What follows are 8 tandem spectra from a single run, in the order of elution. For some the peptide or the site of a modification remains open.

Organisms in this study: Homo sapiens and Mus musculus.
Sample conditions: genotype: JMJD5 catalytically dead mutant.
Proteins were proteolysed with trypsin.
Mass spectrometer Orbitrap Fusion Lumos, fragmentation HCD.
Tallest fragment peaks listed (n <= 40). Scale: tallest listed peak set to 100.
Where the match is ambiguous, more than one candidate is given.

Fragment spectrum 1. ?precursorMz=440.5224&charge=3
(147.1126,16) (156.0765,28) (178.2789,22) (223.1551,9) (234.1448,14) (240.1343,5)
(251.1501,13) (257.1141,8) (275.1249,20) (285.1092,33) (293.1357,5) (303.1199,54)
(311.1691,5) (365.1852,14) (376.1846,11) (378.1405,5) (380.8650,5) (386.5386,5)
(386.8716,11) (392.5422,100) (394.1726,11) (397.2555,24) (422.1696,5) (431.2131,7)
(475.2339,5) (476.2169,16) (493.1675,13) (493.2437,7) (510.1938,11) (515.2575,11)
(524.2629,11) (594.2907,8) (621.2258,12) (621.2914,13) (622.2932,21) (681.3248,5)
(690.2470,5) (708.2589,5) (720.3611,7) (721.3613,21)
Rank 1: EEHDQSTQMSK, 99%
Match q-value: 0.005 | Species: Homo sapiens
Fragment assignments: 147.1126 -> y1 | 234.1448 -> y2 | 365.1852 -> y3 | 378.1405 -> b3-H2O | 475.2339 -> y4-H2O | 476.2169 -> y4-NH3 | 493.1675 -> b4-H2O | 493.2437 -> y4 | 594.2907 -> y5 | 621.2258 -> b5-H2O | 681.3248 -> y6 | 708.2589 -> b6-H2O

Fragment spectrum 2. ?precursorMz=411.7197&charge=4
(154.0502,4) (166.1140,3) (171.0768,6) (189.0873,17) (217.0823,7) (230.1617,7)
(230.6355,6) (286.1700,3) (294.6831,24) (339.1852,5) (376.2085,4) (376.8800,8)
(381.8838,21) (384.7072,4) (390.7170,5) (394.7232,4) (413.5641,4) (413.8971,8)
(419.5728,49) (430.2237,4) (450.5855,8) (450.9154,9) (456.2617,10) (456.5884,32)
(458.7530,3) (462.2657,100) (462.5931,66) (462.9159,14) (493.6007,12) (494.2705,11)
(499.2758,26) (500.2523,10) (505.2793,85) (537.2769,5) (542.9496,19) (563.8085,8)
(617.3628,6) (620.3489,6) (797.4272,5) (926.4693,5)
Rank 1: no reliable match

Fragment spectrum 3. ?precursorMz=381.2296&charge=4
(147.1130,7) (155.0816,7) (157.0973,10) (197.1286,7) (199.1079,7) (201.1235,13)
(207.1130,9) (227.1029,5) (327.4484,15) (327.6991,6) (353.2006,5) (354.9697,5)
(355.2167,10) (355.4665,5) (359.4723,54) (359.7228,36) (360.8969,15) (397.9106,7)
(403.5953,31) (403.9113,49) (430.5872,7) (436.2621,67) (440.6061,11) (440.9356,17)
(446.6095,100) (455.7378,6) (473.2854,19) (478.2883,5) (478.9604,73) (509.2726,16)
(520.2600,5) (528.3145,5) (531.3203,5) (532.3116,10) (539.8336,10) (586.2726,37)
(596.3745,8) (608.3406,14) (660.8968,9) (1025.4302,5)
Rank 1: no peptide assigned

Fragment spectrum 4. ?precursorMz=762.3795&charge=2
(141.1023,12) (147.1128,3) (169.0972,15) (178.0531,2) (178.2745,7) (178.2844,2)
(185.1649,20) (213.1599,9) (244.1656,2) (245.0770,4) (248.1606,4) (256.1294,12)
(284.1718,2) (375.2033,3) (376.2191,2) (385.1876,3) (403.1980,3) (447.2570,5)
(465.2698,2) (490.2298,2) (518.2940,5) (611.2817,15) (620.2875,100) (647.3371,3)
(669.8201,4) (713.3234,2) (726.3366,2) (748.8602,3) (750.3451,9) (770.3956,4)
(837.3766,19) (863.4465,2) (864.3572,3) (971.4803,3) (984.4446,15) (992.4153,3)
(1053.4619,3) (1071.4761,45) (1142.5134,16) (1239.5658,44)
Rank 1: no confident match

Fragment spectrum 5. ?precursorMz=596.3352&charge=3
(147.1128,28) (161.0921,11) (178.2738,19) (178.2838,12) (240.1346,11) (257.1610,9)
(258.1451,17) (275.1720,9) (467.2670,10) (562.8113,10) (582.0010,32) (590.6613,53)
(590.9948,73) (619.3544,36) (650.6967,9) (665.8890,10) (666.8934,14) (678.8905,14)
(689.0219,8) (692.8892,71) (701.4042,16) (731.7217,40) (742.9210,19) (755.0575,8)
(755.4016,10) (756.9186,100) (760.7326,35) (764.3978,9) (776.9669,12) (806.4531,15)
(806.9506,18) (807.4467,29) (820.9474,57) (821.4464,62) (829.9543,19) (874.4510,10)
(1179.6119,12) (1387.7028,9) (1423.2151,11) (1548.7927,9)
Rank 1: unidentified

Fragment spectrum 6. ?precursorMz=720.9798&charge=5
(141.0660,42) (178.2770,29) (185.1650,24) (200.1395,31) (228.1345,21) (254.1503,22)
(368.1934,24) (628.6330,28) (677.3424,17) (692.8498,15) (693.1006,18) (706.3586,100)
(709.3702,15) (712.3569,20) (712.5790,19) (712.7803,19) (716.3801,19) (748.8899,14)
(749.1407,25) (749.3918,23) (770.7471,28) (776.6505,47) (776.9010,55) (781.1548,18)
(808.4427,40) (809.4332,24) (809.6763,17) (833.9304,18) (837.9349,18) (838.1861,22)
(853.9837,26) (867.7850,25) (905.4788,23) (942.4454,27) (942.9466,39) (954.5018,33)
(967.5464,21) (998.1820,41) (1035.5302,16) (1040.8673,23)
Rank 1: none found

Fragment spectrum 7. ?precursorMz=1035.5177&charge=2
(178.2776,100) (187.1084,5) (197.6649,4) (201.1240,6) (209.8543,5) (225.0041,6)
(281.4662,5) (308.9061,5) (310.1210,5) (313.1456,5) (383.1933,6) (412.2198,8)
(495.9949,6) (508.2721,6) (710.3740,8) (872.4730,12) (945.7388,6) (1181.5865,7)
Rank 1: unknown

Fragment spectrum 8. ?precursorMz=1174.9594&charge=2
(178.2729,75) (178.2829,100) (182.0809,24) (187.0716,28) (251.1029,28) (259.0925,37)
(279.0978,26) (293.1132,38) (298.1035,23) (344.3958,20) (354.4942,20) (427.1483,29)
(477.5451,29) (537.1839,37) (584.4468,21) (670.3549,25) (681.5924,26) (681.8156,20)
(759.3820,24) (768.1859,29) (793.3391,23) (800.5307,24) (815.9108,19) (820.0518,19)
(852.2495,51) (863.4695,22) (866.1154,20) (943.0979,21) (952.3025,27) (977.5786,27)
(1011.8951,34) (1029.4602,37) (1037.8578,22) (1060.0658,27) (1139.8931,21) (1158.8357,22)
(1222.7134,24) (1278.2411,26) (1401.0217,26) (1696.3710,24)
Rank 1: no confident match